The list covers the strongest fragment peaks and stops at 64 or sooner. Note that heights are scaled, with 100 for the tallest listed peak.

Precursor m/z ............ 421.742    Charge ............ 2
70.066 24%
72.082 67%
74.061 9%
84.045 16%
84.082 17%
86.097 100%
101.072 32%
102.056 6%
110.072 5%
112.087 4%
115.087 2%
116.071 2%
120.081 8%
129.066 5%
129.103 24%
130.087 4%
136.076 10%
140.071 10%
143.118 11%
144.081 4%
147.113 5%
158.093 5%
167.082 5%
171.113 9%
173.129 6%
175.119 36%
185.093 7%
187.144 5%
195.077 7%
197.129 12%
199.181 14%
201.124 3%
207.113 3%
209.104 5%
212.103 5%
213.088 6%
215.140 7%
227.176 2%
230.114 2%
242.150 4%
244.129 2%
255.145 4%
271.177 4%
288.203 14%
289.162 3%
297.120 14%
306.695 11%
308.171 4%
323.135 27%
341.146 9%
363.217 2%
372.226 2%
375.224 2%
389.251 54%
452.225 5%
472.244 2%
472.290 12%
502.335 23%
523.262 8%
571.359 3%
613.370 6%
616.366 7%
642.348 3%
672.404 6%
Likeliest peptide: [Gln->pyro-Glu]-QTQITLR, probability 0.99
Elemental formula: C36H63N11O12
Calculated monoisotopic mass: 841.4658 Da
Backbone bonds with an ion: 5 of 6
Source protein: Nephronectin (Npnt, Q91V88)
Neutral mass: 841.469 Da
Residues the ladder does not order: Q1-T2
Peak assignments: 74.06 (imm T), 84.05 (a1), 86.10 (imm L/I), 101.07 (imm Q), 112.09 (imm R-NH3), 158.09 (y1-NH3), 175.12 (y1), 185.09 (a2), 187.14 (internal-IT-CO), 195.08 (b2-H2O), 197.13 (internal-IT-H2O), 212.10 (internal-TQ-H2O), 213.09 (b2), 215.14 (internal-IT), 230.11 (internal-TQ), 242.15 (internal-QI), 271.18 (y2-NH3), 288.20 (y2), 306.70 (y5-H2O++), 323.14 (b3-H2O), 341.15 (b3), 372.23 (y3-NH3), 389.25 (y3), 502.34 (y4), 613.37 (y5-NH3)

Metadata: Sample species: Mus musculus. EVs isolated from conditioned media of GAN-KP cells; proteins analysed by LC-MS/MS on a Q Exactive and searched against SwissProt Mus musculus. The sample: strain: GAN-KP gastric cancer cells; material: extracellular vesicles from conditioned medium. Enzymatic digestion was performed using trypsin. Mass spectrometer used: Q Exactive.